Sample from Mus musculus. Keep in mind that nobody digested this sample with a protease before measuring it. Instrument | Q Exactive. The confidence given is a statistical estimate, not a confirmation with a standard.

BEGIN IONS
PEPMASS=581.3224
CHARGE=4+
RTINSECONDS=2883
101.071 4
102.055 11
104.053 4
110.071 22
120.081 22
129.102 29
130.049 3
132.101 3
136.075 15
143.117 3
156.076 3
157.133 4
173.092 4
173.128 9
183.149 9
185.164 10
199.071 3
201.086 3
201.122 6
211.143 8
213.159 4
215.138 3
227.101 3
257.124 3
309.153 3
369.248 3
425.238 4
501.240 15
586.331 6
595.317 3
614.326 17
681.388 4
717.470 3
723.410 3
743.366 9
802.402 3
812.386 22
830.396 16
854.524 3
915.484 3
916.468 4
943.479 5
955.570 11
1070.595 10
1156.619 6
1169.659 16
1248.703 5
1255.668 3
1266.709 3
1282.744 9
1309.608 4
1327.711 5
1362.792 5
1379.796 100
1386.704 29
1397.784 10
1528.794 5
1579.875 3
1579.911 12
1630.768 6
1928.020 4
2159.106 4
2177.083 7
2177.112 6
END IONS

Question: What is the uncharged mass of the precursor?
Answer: 2321.260 Da, i.e. (m/z − 1.00728) × 4.

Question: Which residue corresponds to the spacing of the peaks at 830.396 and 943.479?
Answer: Gap of 113.083 observed, consistent with residue mass 113.084 for leucine or isoleucine (L/I).

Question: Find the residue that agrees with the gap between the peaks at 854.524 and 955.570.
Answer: With a residue mass of 101.048, threonine (T) matches the gap of 101.046.

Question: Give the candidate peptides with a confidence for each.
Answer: RETNLESLPLVDTHSKRTLL, probability 0.99

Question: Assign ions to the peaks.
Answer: 102.055 is imm(E) | 110.071 is imm(H) | 132.101 is y1 | 173.128 is int SL-CO | 183.149 is int LP-CO | 185.164 is int LV-CO | 201.122 is int SL | 211.143 is int LP | 213.159 is int LV | 215.138 is int TL | 425.238 is int PLVD | 501.240 is b4 | 586.331 is a5 | 614.326 is b5 | 743.366 is b6 | 802.402 is a7 | 812.386 is b7-H2O | 830.396 is b7 | 854.524 is y7 | 915.484 is a8 | 943.479 is b8 | 955.570 is y8 | 1070.595 is y9 | 1169.659 is y10 | 1282.744 is y11 | 1379.796 is y12 | 1579.911 is y14